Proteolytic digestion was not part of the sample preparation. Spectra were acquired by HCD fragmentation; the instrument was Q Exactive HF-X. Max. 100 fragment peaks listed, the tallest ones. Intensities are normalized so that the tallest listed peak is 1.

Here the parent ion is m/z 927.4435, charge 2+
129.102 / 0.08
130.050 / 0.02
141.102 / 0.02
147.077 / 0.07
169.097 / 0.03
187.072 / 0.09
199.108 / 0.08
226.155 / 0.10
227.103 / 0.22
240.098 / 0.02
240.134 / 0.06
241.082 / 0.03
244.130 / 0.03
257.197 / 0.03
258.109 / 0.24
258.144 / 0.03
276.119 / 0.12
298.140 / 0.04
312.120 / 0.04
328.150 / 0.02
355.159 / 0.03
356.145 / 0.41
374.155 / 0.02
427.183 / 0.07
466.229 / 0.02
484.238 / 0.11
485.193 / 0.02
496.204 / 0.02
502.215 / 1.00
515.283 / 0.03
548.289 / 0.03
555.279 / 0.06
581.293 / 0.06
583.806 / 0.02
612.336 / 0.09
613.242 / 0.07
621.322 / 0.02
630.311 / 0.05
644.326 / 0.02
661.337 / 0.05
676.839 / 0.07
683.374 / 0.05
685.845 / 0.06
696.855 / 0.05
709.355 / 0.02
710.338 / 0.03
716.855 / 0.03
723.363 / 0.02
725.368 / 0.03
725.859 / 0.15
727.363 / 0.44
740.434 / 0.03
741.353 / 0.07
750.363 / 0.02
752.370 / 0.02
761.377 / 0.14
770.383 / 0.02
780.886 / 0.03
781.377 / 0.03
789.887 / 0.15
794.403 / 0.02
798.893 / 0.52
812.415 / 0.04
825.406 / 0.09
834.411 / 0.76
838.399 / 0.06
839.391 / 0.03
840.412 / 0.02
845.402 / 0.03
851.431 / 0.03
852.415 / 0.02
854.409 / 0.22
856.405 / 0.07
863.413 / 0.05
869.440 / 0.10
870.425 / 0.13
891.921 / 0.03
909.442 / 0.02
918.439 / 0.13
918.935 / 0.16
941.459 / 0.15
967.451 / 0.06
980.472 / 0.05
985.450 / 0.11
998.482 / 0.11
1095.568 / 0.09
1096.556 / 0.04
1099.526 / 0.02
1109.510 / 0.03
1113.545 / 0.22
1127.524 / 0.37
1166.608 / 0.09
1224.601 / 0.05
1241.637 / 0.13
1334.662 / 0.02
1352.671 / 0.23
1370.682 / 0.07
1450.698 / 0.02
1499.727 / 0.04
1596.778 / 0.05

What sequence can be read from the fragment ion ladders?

The neutral mass of the precursor (m/z 927.4435, 2+) is 1852.872 Da.

y series (read from the C-terminus; start 19.018, water plus a proton):
y1 147.077: +128.059 = Q
y2 276.119: +129.042 = E
y4 502.215: +226.096 = possibly E + P (order not shown)
y5 630.311: +128.096 = K
y6 727.363: +97.052 = P
y7 856.405: +129.042 = E
y8 985.450: +129.045 = E
y9 1113.545: +128.095 = K
y10 1241.637: +128.092 = K
y11 1370.682: +129.045 = E
y12 1499.727: +129.045 = E
y13 1596.778: +97.051 = P
MH+ minus the last y ion: 257.10 = possibly A + W, or E + Q (order not shown)

The b ladder begins at 1.007 (a proton) and is read from the N-terminus:
b? 187.072: +186.065 = possibly W, or A + D, or E + G (order not shown)
b? 258.109: +71.037 = A
b? 355.159: +97.050 = P
b? 613.242: +258.083 = a gap consistent with E + E
b? 869.440: +256.198 = a gap consistent with K + K
b? 998.482: +129.042 = E
b? 1127.524: +129.042 = E
b? 1352.671: +225.147 = possibly K + P (order not shown)

Combined: <186.065>APEEKKEEPK<226.096>EQ. These steps give only the mass of each gap.

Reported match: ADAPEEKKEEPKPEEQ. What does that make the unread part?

- AD: calculated 186.064, observed 186.065
- PE: calculated 226.095, observed 226.096
Total: 1852.869 Da calculated, 1852.872 Da from the precursor.

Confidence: 99%
Annotated peaks:
ion	m/z
y1-NH3	130.050
internal AP-CO	141.102
y1	147.077
internal AP	169.097
b2	187.072
internal PE-CO	199.108
internal PK	226.155
internal PE	227.103
b3-H2O	240.098
internal EK-H2O	240.134
internal KK	257.197
b3	258.109
internal EK	258.144
y2	276.119
internal APE	298.140
b4	355.159
internal PEE	356.145
internal APEE	427.183
internal PEEK	484.238
y4-NH3	485.193
y4	502.215
internal EEKK	515.283
internal PKPEE	581.293
internal PEEKK	612.336
b6	613.242
y10++	621.322
y5	630.311
b12++	676.839
y11++	685.845
y6-H2O	709.355
y6-NH3	710.338
b13-NH3++	716.855
b13++	725.368
y6	727.363
y12++	750.363
b14-H2O++	780.886
b14-NH3++	781.377
b14++	789.887
y13++	798.893
y14-H2O++	825.406
y14++	834.411
y7-H2O	838.399
b15-H2O++	845.402
b8-H2O	851.431
b8-NH3	852.415
b15++	854.409
y7	856.405
b8	869.440
y15++	891.921
prec-H2O++	918.439
prec-NH3++	918.935
b9-H2O	980.472
y8	985.450
b9	998.482
a10	1099.526
b10-H2O	1109.510
y9	1113.545
b10	1127.524
y10	1241.637
b12-H2O	1334.662
b12	1352.671
y11	1370.682
y12	1499.727
y13	1596.778